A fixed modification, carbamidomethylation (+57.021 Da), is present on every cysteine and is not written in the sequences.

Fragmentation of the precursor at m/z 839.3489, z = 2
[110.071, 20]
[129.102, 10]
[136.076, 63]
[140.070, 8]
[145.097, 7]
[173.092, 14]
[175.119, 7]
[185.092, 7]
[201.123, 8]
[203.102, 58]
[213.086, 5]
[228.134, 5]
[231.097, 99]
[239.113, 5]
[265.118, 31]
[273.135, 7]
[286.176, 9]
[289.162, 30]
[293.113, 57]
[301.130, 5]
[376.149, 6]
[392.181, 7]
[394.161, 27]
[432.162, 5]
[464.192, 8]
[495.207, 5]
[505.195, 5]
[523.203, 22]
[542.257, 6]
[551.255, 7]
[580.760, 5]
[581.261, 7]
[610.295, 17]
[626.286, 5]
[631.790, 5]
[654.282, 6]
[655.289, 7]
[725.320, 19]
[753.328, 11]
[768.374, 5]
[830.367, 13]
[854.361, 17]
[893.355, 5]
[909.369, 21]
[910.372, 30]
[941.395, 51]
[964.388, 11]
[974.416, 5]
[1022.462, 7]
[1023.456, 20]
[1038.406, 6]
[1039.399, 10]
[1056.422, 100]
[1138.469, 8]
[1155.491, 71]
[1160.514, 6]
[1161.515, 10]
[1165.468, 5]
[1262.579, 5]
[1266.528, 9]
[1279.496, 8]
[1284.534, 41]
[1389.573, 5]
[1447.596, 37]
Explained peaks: 610.30 (y5); 725.32 (y6 +D); 854.36 (y7 +E); 941.40 (y8 +S); 1056.42 (y9 +D); 1155.49 (y10 +V); 1284.53 (y11 +E); 1447.60 (y12 +Y); 231.10 (b2 +TE); 394.16 (b3 +Y); 523.20 (b4 +E); 293.11 (y2-NH3); 1038.41 (y9-H2O); 1039.40 (y9-NH3); 1138.47 (y10-NH3); 1266.53 (y11-H2O); 213.09 (b2-H2O); 376.15 (b3-H2O); 505.20 (b4-H2O); 203.10 (a2); 495.21 (a4); 392.18 (int YEV); 136.08 (imm(Y))
Candidate: TEYEVDSEDRSGQY
Chance of being right: 99%
Also possible: none close
Molecular formula: C69H100N18O31
Intensity explained: 65%
Backbone bonds with an ion: 8 of 13
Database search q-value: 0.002
Protein match: Basigin (BSG, A0AAA9SSZ2)
Residues: 121-134
Stretches of unproven order: T1-E2, R10-Y14

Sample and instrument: Derived from Bos taurus. Recorded for this sample: material: rod outer segment membranes. Protein digestion was performed with trypsin. Instrument used: Orbitrap Exploris 480. Fragmentation used: HCD.